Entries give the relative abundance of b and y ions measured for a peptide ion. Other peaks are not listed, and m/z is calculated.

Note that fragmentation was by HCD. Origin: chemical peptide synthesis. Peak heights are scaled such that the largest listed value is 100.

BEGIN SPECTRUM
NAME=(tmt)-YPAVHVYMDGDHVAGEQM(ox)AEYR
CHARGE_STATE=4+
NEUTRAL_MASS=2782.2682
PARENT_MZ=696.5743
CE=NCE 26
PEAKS
175.12 8% "y1"
338.18 16% "y2"
393.23 3% "b1"
399.23 87% "b5++"
448.76 41% "b6++"
467.22 3% "y3"
530.29 14% "b7++"
535.73 4% "y9++"
538.26 6% "y4"
538.92 100% "b12+++"
561.32 7% "b3"
571.95 42% "b13+++"
585.27 5% "y10++"
595.63 40% "b14+++"
595.82 3% "b8++"
614.63 8% "b15+++"
653.33 16% "b9++"
657.65 14% "b16+++"
660.39 42% "b4"
685.30 4% "y5"
700.33 10% "b17+++"
708.64 10% "y18+++"
739.35 50% "b11++"
749.35 6% "b18+++"
797.33 5% "y14++"
797.45 3% "b5"
797.69 3% "y21+++"
807.88 26% "b12++"
813.36 6% "y6"
816.04 5% "b20+++"
857.42 4% "b13++"
862.85 8% "y15++"
892.93 3% "b14++"
942.40 4% "y7"
944.39 28% "y16++"
985.97 2% "b16++"
993.92 14% "y17++"
999.42 20% "y8"
1070.46 37% "y9"
1169.53 4% "y10"
END SPECTRUM

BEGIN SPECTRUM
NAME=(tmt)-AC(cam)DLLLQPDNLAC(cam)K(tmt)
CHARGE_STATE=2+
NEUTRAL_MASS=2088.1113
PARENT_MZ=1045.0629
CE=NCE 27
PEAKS
301.21 13% "b1"
376.28 17% "y1"
461.24 8% "b2"
536.31 24% "y2"
576.26 67% "b3"
607.34 19% "y3"
689.35 28% "b4"
720.43 5% "y4"
802.43 44% "b5"
834.47 32% "y5"
915.52 44% "b6"
949.50 3% "y6"
1043.58 65% "b7"
1046.55 100% "y7"
1174.61 15% "y8"
1255.66 8% "b9"
1287.69 10% "y9"
1369.70 1% "b10"
1400.78 4% "y10"
1513.86 5% "y11"
1553.82 1% "b12"
END SPECTRUM

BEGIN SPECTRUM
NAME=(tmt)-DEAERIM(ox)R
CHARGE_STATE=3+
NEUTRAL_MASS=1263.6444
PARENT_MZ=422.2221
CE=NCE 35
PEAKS
175.12 49% "y1"
296.17 5% "y4++"
322.15 9% "y2"
345.20 77% "b1"
396.21 16% "y6++"
415.71 76% "b5++"
435.24 11% "y3"
460.73 13% "y7++"
472.26 17% "b6++"
474.24 100% "b2"
545.28 55% "b3"
545.77 11% "b7++"
674.32 22% "b4"
END SPECTRUM

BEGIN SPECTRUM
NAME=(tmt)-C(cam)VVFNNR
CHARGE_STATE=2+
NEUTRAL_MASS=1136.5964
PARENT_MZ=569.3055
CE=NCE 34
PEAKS
175.12 72% "y1"
289.16 11% "y2"
390.20 66% "b1"
403.20 8% "y3"
489.27 65% "b2"
550.27 18% "y4"
588.34 100% "b3"
649.34 21% "y5"
735.41 26% "b4"
748.41 24% "y6"
849.45 17% "b5"
963.49 11% "b6"
END SPECTRUM

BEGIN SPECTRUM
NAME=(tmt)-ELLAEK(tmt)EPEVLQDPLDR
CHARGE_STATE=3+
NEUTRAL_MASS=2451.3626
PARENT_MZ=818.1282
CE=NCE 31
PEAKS
175.12 11% "y1"
500.28 58% "y4"
636.38 21% "b7++"
749.43 11% "b9++"
785.46 5% "b5"
798.97 11% "b10++"
855.51 11% "b11++"
977.05 100% "b13++"
1139.63 11% "b16++"
1181.62 11% "y10"
END SPECTRUM

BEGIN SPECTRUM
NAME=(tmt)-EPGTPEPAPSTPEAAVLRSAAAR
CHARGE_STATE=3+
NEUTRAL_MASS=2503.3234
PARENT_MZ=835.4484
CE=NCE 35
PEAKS
175.12 13% "y1"
359.21 51% "b1"
372.73 1% "y7++"
388.23 2% "y4"
456.27 2% "b2"
457.78 1% "y9++"
475.26 4% "y5"
493.30 12% "y10++"
513.29 3% "b3"
606.35 10% "y12++"
614.33 24% "b4"
631.36 1% "y6"
656.87 3% "y13++"
700.39 2% "y14++"
748.91 27% "y15++"
784.43 4% "y16++"
832.96 71% "y17++"
840.43 26% "b6"
937.48 3% "b7"
946.01 48% "y19++"
985.59 3% "y10"
996.53 4% "y20++"
1008.52 14% "b8"
1015.54 1% "b18++"
1025.04 6% "y21++"
1073.57 100% "y22++"
1130.09 3% "b21++"
1165.61 9% "b22++"
1211.69 7% "y12"
1293.65 2% "b11"
1496.82 4% "y15"
END SPECTRUM

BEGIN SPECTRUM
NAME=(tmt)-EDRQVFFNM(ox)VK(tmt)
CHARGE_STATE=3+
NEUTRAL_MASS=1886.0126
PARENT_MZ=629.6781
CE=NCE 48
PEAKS
315.67 55% "b3++"
359.21 31% "b1"
376.28 100% "y1"
379.70 30% "b4++"
429.24 18% "b5++"
474.24 64% "b2"
475.34 38% "y2"
502.77 25% "b6++"
576.31 11% "b7++"
630.34 36% "b3"
633.33 30% "b8++"
758.40 5% "b4"
857.47 3% "b5"
1004.54 4% "b6"
1151.60 3% "b7"
1265.65 5% "b8"
END SPECTRUM

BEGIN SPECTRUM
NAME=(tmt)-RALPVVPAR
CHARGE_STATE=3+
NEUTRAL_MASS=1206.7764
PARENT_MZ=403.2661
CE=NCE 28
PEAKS
175.12 47% "y1"
229.16 100% "b2++"
271.18 7% "y5++"
285.70 18% "b3++"
319.70 46% "y6++"
334.23 10% "b4++"
457.31 10% "b2"
517.34 37% "b8++"
541.35 90% "y5"
570.39 3% "b3"
638.40 94% "y6"
751.48 15% "y7"
END SPECTRUM

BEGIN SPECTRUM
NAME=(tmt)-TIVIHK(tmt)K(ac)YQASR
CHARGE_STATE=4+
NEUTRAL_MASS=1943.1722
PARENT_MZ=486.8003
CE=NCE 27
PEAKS
175.12 17% "y1"
333.19 10% "y3"
384.26 29% "b6+++"
397.26 26% "b5++"
430.25 33% "y8+++"
440.96 51% "b7+++"
444.30 16% "b2"
461.25 21% "y4"
467.94 14% "y9+++"
495.32 44% "b8+++"
538.00 23% "b9+++"
543.37 56% "b3"
561.68 17% "b10+++"
576.34 100% "y7++"
590.69 19% "b11+++"
624.31 31% "y5"
644.87 60% "y8++"
656.45 56% "b4"
701.41 16% "y9++"
794.42 28% "y6"
END SPECTRUM

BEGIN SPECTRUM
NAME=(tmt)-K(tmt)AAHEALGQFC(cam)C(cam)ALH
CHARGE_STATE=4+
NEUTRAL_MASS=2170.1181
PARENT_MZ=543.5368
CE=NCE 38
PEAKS
156.08 77% "y1"
269.16 13% "y2"
289.53 21% "b4+++"
294.22 3% "b1++"
329.74 9% "b2++"
330.63 3% "y5++"
332.54 42% "b5+++"
340.20 7% "y3"
356.22 39% "b6+++"
365.25 50% "b3++"
393.91 1% "b7+++"
412.92 4% "b8+++"
433.78 100% "b4++"
455.61 3% "b9+++"
498.31 82% "b5++"
500.23 9% "y4"
533.82 67% "b6++"
587.43 3% "b1"
590.37 15% "b7++"
618.88 16% "b8++"
658.47 3% "b2"
660.26 8% "y5"
682.91 9% "b9++"
729.50 5% "b3"
756.44 2% "b10++"
807.33 6% "y6"
992.41 2% "y8"
END SPECTRUM